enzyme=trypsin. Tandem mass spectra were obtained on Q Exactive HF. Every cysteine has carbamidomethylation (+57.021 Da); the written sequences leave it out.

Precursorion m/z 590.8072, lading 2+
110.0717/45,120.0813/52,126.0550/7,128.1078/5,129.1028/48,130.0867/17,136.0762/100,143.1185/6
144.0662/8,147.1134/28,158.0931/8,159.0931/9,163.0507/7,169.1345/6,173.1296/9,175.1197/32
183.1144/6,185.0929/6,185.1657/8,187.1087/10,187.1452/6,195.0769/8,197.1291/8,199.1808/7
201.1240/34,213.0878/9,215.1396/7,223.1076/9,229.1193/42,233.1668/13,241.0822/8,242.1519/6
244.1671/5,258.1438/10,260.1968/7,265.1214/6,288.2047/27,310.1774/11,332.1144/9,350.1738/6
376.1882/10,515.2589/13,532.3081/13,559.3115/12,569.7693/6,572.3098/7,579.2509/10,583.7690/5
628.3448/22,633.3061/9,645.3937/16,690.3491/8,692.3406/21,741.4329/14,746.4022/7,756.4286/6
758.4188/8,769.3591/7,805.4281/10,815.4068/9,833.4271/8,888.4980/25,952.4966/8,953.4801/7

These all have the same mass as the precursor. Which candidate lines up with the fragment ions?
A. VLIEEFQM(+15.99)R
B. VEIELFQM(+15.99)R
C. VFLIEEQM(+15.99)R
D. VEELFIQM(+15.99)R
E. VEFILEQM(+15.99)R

E, that is, VEFILEQM(+15.99)R.

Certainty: firm, 99%
Explained peaks:
  120.08 imm F
  158.09 y1-NH3
  175.12 y1
  201.12 a2
  229.12 b2
  376.19 b3
  515.26 y4-CH4SO
  628.34 y5-CH4SO
  692.34 y5
  741.43 y6-CH4SO
  805.43 y6
  888.50 y7-CH4SO
  952.50 y7